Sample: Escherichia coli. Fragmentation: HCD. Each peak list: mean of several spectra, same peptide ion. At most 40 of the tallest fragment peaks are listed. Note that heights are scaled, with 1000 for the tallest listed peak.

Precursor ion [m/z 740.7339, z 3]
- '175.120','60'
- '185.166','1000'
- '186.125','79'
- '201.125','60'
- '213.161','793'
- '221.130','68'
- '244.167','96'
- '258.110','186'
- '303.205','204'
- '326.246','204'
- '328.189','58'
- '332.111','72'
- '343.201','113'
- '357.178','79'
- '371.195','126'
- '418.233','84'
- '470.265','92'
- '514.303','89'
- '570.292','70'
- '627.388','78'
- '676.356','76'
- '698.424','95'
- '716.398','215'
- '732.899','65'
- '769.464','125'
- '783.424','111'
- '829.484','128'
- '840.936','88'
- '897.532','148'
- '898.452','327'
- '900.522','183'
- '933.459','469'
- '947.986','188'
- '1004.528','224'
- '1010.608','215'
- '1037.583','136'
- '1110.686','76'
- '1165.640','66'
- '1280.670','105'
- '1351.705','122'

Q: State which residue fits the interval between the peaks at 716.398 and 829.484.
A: The gap is 113.086, which matches leucine or isoleucine (L/I), residue mass 113.084.

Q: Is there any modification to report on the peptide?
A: No, there is none to report.

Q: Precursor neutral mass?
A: 2219.180 Da, where the mass equals 3 times (m/z − 1.00728).

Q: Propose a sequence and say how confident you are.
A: LVLVDDTLADQHAIGQIDGVK [99%]

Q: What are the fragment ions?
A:
y3 +GVK: 303.205
y4 +D: 418.233
y7 +GQI: 716.398
y8 +I: 829.484
y9 +A: 900.522
y10 +H: 1037.583
y11 +Q: 1165.640
y12 +D: 1280.670
y13 +A: 1351.705
y13++: 676.356
y14++ +L: 732.899
y15++ +T: 783.424
y16++ +D: 840.936
y17++ +D: 898.452
y18++ +V: 947.986
y19++ +L: 1004.528
b2 +LV: 213.161
b3 +L: 326.246
a2: 185.166
int(LVD): 328.189
int(DDT): 332.111
int(QID): 357.178

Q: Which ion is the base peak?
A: The annotation at m/z 185.166 is a2, which stands for the first 2 residues (LV), charge 1+, minus CO.

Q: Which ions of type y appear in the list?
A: y3, y4, y7, y8, y9, y10, y11, y12, y13, y14, y15, y16, y17, y18 and y19.